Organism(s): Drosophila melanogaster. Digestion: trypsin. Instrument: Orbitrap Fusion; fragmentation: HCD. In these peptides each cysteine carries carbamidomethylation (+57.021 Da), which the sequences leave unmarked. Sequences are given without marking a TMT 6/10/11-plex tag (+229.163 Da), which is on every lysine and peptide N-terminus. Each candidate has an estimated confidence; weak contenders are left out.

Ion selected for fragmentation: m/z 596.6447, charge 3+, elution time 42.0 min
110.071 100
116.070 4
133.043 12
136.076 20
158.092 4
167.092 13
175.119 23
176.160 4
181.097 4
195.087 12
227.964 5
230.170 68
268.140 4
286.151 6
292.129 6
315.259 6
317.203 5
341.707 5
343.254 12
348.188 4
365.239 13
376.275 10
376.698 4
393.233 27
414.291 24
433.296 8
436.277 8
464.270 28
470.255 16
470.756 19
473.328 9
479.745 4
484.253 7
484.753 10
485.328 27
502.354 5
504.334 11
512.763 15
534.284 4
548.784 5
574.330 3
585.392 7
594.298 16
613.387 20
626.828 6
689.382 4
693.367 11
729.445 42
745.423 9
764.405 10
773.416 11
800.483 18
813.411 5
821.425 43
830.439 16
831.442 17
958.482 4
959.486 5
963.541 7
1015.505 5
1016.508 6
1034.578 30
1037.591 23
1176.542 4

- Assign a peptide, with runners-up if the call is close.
  IAAQCGHGAVGAYQR
Estimated confidence: secure

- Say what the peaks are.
  imm H	110.071
imm C(cam)	133.043
imm Y	136.076
y1-NH3	158.092
internal GH-CO	167.092
y1	175.119
internal GH	195.087
whole tag	230.170
y2-NH3	286.151
internal YQ	292.129
a1	315.259
b1	343.254
b2	414.291
y9++	479.745
b7++	484.253
b3	485.328
b8++	512.763
a4	585.392
y5	594.298
b4	613.387
y6	693.367
a5	745.423
y7	764.405
b5	773.416
b6-NH3	813.411
y8	821.425
b6	830.439
b6 M+1	831.442
y9	958.482
y10	1015.505
y10 M+1	1016.508

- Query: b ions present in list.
  b1, b2, b3, b4, b5, b6, b7 and b8.

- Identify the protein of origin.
  Probable peptidyl-tRNA hydrolase 2 (CG1307, O97067), residues 89 to 103.

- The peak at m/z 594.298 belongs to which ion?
  The peak at m/z 594.298 comes from y5, that is, the last 5 residues (GAYQR), charge 1+.